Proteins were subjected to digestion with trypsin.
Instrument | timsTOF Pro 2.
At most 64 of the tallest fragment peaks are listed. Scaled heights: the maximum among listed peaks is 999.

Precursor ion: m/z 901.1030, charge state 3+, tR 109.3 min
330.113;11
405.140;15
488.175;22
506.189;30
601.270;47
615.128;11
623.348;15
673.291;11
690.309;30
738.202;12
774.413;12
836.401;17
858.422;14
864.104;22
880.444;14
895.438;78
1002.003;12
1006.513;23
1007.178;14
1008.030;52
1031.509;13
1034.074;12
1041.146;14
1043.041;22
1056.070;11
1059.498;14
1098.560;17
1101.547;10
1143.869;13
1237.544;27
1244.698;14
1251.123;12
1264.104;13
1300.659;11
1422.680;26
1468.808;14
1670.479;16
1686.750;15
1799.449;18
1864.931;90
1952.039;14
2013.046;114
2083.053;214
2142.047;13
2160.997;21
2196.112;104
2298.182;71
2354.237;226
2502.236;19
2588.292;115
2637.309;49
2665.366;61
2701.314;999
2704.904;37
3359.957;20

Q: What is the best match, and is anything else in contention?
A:
- [+42.0106]-ASM[+15.9949]GTLAFDEYGRPFLIIKDQDR (confidence 0.99)

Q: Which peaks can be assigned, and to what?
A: 774.413 (y6) | 1244.698 (y10) | 1864.931 (y15) | 1006.513 (y16^2) | 2083.053 (y17) | 2196.112 (y18) | 1098.560 (y18^2) | 2354.237 (y20) | 1251.123 (y21^2) | 2588.292 (y22) | 405.140 (b4) | 506.189 (b5) | 690.309 (b7) | 1264.104 (b22^2) | 330.113 (b3-18) | 488.175 (b5-18) | 601.270 (b6-18) | 895.438 (parent-17^3) | 2701.314 (parent)

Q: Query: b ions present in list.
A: b4, b5, b7 and b22.

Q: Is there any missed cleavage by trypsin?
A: The peptide has 1, after K19.